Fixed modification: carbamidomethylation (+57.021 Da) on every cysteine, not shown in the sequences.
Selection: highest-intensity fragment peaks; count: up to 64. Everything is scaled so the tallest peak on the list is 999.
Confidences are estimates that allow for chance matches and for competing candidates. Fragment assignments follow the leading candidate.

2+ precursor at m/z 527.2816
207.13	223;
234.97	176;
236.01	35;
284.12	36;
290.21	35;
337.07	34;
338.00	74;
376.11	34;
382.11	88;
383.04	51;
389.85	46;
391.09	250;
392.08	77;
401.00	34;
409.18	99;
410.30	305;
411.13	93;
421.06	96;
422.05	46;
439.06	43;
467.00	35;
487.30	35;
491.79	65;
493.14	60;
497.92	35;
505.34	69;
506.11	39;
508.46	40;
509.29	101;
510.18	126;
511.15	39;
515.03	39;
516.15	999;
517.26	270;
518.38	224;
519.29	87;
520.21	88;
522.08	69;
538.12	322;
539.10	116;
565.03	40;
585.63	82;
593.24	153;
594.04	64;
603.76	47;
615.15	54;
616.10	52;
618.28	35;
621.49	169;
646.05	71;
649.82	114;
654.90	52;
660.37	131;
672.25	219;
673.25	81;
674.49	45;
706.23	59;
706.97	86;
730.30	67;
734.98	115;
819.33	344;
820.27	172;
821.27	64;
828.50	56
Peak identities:
516.15	y4
615.15	y5 +V
672.25	y6 +G
819.33	y7 +F
410.30	y7^2
234.97	b2 +SF
382.11	b3 +F
439.06	b4 +G
538.12	b5 +V
421.06	b4-H2O
520.21	b5-H2O
207.13	a2
510.18	a5
517.26	y4+i
539.10	b5+i
673.25	y6+i
820.27	y7+i
Hits:
#1 SFFGVPMIR: 95%
Modified residues: none | Molecular formula: C50H76N12O11S | Mass error: +0.9 ppm | Intensity explained: 52% | Bonds covered: 4 of 8 | Observed mass: 1052.549 Da | Stretches of unproven order: S1-F2, P6-R9

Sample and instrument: Enzymatic digestion was performed using trypsin. Fragmentation | CID. Fragment tolerance: 0.5 m/z.